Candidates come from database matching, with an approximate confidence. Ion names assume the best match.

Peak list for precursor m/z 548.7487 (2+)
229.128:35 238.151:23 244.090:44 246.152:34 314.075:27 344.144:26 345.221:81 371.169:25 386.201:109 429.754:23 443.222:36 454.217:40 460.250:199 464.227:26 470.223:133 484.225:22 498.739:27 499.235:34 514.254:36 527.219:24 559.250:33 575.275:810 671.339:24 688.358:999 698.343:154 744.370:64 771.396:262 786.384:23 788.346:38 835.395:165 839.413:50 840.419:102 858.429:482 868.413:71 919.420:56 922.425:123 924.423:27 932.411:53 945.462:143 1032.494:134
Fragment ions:
| m/z | ion |
|---|---|
| 246.15 | y2 |
| 345.22 | y3 |
| 460.25 | y4 |
| 575.28 | y5 |
| 688.36 | y6 |
| 835.40 | y7 |
| 922.43 | y8 |
| 229.13 | y2-NH3 |
| 443.22 | y4-NH3 |
| 671.34 | y6-NH3 |
| 771.40 | y7-CH4SO |
| 858.43 | y8-CH4SO |
| 945.46 | y9-CH4SO |
| 244.09 | b3-H2O |
| 344.14 | int. LDD |
Possible identities:
1. SSSM(ox)LDDVAR | confident, 99%
Calculated monoisotopic mass: 1095.4866 Da
Precursor error: -3.5 ppm
Intensity explained: 72%
Protein match: Fibrinogen gamma chain (fgg, A0A8D0CT84)
Protein positions: 107-116
Order not fixed by the main ion series: A9-R10

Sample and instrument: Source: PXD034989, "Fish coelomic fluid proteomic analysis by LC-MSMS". The sample was digested using trypsin. Instrument | timsTOF Pro.